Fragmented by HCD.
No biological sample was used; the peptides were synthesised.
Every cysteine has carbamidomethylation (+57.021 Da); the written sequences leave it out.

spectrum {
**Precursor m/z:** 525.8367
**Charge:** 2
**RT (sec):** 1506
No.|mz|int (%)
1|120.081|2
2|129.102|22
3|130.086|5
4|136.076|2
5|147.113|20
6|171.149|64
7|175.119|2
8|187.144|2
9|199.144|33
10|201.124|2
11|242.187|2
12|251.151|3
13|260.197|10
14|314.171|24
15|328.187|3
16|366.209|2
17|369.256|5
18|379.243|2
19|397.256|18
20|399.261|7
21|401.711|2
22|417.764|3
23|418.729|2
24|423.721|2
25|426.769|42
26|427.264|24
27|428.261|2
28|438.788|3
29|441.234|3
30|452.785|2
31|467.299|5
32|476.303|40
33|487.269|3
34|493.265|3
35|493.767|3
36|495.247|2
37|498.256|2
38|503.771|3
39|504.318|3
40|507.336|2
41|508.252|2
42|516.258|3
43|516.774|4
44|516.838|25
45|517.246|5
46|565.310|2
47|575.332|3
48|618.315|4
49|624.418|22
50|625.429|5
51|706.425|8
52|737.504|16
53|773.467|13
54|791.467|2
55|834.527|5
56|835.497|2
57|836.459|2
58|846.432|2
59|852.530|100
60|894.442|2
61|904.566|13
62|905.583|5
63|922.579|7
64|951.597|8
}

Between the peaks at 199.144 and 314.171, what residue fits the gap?
The distance between the peaks is 115.027, which fits the residue mass of aspartate (D), 115.027.

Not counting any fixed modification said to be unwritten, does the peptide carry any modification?
No.

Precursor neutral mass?
M = (m/z − 1.00728) × 2 = 1049.659 Da.

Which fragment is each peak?
147.11,y_1+
260.20,y_2+
397.26,y_3+
624.42,y_5+
737.50,y_6+
369.26,y_6++
852.53,y_7+
426.77,y_7++
951.60,y_8+
476.30,y_8++
199.14,b_2+
314.17,b_3+
904.57,b_8+
452.79,b_8++
129.10,y_1-H2O+
130.09,y_1-NH3+
242.19,y_2-H2O+
379.24,y_3-H2O+
507.34,y_4-H2O+
834.53,y_7-H2O+
835.50,y_7-NH3+
417.76,y_7-H2O++
467.30,y_8-H2O++
773.47,b_7-H2O+
171.15,a_2+
251.15,internal HL
328.19,internal VDL

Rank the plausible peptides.
VVDLVKHLK, high

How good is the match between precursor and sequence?
Error in ppm: -0.8 (calculated m/z 525.8371).

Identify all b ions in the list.
b2, b3 and b8.

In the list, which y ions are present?
y1, y2, y3, y5, y6, y7 and y8.